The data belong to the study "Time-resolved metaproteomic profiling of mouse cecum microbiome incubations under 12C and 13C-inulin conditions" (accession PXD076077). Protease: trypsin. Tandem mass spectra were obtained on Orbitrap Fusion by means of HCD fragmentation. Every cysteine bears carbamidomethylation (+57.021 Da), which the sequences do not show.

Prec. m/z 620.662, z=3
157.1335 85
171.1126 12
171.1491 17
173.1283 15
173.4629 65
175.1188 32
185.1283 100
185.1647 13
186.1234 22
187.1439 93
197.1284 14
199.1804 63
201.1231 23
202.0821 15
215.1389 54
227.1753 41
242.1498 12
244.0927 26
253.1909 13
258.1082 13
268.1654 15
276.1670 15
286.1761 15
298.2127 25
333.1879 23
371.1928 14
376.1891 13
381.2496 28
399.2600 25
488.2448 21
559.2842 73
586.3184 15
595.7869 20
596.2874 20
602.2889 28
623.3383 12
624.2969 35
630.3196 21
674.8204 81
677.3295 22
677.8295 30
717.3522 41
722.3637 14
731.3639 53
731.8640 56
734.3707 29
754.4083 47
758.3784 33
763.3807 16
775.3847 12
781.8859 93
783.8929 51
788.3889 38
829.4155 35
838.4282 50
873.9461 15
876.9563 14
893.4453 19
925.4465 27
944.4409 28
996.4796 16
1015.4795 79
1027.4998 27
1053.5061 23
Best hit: LALTLTGHGAHASAPETGR
Confidence: 99%
PTMs: none | Backbone bonds with an ion: 16 of 18 | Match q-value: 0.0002 | Precursor neutral mass: 1858.964 Da | Order taken from the database: P15-E16, T17-G18
Assigned peaks:
157.1335 85 a2
171.1126 12 ?
171.1491 17 ?
173.1283 15 ?
173.4629 65 ?
175.1188 32 y1
185.1283 100 b2
185.1647 13 ?
186.1234 22 ?
187.1439 93 int. LT-CO
197.1284 14 int. LT-H2O
199.1804 63 ?
201.1231 23 ?
202.0821 15 ?
215.1389 54 int. LT
227.1753 41 ?
242.1498 12 ?
244.0927 26 ?
253.1909 13 ?
258.1082 13 ?
268.1654 15 int. ALT-H2O
276.1670 15 ?
286.1761 15 int. ALT
298.2127 25 b3
333.1879 23 y3
371.1928 14 ?
376.1891 13 ?
381.2496 28 b4-H2O
399.2600 25 b4
488.2448 21 ?
559.2842 73 y5
586.3184 15 ?
595.7869 20 y12^2+
596.2874 20 y12^2+ 13C
602.2889 28 ?
623.3383 12 ?
624.2969 35 y13^2+
630.3196 21 y6
674.8204 81 y14^2+
677.3295 22 ?
677.8295 30 ?
717.3522 41 y7
722.3637 14 y15-H2O^2+
731.3639 53 y15^2+
731.8640 56 y15^2+ 13C
734.3707 29 ?
754.4083 47 ?
758.3784 33 ?
763.3807 16 ?
775.3847 12 ?
781.8859 93 y16^2+
783.8929 51 ?
788.3889 38 y8
829.4155 35 y17-H2O^2+
838.4282 50 y17^2+
873.9461 15 y18^2+
876.9563 14 ?
893.4453 19 ?
925.4465 27 y9
944.4409 28 ?
996.4796 16 y10
1015.4795 79 ?
1027.4998 27 ?
1053.5061 23 y11